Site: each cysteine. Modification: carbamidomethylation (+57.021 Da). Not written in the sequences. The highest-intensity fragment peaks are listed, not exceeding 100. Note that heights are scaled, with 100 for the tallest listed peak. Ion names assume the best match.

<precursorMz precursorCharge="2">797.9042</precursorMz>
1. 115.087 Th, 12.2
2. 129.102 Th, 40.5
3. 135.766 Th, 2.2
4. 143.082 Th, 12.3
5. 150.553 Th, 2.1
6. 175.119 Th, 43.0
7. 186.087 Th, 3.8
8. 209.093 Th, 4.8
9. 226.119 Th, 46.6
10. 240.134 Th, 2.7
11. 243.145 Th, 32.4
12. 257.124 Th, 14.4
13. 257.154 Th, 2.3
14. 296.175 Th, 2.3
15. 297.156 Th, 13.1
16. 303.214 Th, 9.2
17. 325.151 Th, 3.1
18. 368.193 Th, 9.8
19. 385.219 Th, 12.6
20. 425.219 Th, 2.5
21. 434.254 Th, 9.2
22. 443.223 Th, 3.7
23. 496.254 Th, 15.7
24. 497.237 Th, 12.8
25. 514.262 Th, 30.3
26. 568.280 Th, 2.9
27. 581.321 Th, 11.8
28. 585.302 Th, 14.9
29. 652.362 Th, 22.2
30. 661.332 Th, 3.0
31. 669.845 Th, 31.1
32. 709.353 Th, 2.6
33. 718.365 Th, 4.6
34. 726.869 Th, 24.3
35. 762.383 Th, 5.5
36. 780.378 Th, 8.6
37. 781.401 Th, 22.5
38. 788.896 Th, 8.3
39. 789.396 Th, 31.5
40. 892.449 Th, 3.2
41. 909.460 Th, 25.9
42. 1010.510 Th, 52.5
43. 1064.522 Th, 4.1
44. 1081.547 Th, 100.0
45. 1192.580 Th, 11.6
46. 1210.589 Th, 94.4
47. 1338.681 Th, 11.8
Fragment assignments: {"a(2)": 115.087, "b(2)": 143.082, "y(1)": 175.119, "internal AN": 186.087, "internal NK": 243.145, "b(3)": 257.124, "y(2)": 303.214, "b(4)-17": 368.193, "b(4)": 385.219, "y(3)": 434.254, "internal ANKE": 443.223, "b(5)-18": 496.254, "b(5)-17": 497.237, "b(5)": 514.262, "y(4)": 581.321, "b(6)": 585.302, "y(5)": 652.362, "y(11)-17(2+)": 661.332, "y(11)(2+)": 669.845, "y(12)(2+)": 726.869, "y(13)(2+)": 762.383, "y(6)": 781.401, "p-18(2+)": 788.896, "p-17(2+)": 789.396, "y(7)": 909.460, "y(8)": 1010.510, "y(9)-17": 1064.522, "y(9)": 1081.547, "y(10)-18": 1192.580, "y(10)": 1210.589, "y(11)": 1338.681}
Assignment: AANKEATQEAFMKR
Probability: 99%
Runners-up: nothing close
Modifications: none
Calculated mass: 1593.7933 Da
Precursor error: +0.3 ppm
Explained intensity: 83%
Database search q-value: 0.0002
From protein: Fructose-bisphosphate aldolase B (ALDOB, P05062)
Organism: Homo sapiens
Neutral mass: 1593.794 Da

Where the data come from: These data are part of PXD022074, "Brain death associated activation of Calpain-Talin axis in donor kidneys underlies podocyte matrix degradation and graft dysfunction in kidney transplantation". The sample is from Homo sapiens. Recorded for this sample: run type: fraction series; material: kidney cortex biopsy, pooled; fraction: gel slice 15. The peptides come from proteins digested with trypsin. Data were collected on Q Exactive HF.